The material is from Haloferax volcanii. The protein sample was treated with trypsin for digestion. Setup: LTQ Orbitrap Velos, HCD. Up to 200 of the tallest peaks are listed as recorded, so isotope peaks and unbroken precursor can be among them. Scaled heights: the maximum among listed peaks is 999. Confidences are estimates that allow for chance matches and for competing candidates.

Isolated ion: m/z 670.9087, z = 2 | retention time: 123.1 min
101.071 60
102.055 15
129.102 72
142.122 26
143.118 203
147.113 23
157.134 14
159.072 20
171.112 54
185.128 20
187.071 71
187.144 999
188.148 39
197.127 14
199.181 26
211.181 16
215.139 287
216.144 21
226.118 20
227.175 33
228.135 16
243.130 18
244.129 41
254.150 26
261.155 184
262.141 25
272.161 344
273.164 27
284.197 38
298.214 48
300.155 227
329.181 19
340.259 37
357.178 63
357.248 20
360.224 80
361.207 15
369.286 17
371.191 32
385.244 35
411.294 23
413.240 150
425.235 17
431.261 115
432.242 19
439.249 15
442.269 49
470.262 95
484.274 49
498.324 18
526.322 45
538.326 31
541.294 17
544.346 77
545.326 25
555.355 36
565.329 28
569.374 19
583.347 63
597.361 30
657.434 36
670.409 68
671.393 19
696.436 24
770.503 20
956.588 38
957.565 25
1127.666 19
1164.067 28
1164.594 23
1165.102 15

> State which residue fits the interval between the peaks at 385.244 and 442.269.
The interval measures 57.025 and matches glycine (G), residue mass 57.021.

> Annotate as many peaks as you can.
147.113: y1 +K, 261.155: y2 +N, 360.224: y3 +V, 431.261: y4 +A, 544.346: y5 +I, 657.434: y6 +I, 215.139: b2 +TL, 272.161: b3 +G, 385.244: b4 +I, 442.269: b5 +G, 129.102: y1-18, 244.129: y2-17, 197.127: b2-18, 254.150: b3-18, 187.144: a2, 357.248: a4, 143.118: internal LG-28, 157.134: internal IA-28, 171.112: internal LG, 185.128: internal IA, 187.071: internal GE, 199.181: internal LI-28, 227.175: internal LI, 228.135: internal GIG, 284.197: internal LGI, 298.214: internal IIA, 300.155: internal IGE, 340.259: internal LII, 357.178: internal GIGE, 411.294: internal LIIA, 413.240: internal IGEL, 102.055: imm(E), 188.148: a2 M+1, 216.144: b2 M+1, 273.164: b3 M+1

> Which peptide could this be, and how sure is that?
1) TLGIGELIIAVNK, probability 99%